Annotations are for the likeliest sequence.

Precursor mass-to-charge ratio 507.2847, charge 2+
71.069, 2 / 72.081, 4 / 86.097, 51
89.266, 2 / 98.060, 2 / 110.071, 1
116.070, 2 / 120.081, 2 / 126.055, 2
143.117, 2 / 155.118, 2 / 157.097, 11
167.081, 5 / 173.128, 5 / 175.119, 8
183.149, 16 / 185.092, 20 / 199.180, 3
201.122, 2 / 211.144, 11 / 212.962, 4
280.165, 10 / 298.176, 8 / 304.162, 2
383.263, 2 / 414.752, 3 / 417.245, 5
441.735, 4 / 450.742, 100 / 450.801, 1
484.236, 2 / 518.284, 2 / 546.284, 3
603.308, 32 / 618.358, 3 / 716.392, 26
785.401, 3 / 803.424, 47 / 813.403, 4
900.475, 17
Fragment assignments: 86.097 [immonium L/I]; 157.097 [internal PS-CO]; 167.081 [internal PS-H2O]; 173.128 [internal SL-CO]; 175.119 [y1]; 183.149 [a2]; 185.092 [internal PS]; 201.122 [internal SL]; 211.144 [b2]; 280.165 [b3-H2O]; 298.176 [b3]; 304.162 [y2]; 417.245 [y3]; 441.735 [y8-H2O^2]; 450.742 [y8^2]; 484.236 [internal PSLGE]; 546.284 [y4]; 603.308 [y5]; 716.392 [y6]; 803.424 [y7]; 900.475 [y8]
Candidates:
- IPSLGELER, almost certain, 99%
PTMs: none
Calculated mass: 1012.5553 Da
Precursor neutral mass: 1012.555 Da

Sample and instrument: Sampled organism(s): Bos taurus. The sample: strain: German Holstein; material: kidney cortex and medulla; medium: total mixed ration, 15% crude protein. The proteins were cleaved with trypsin. The data come from Q Exactive HF.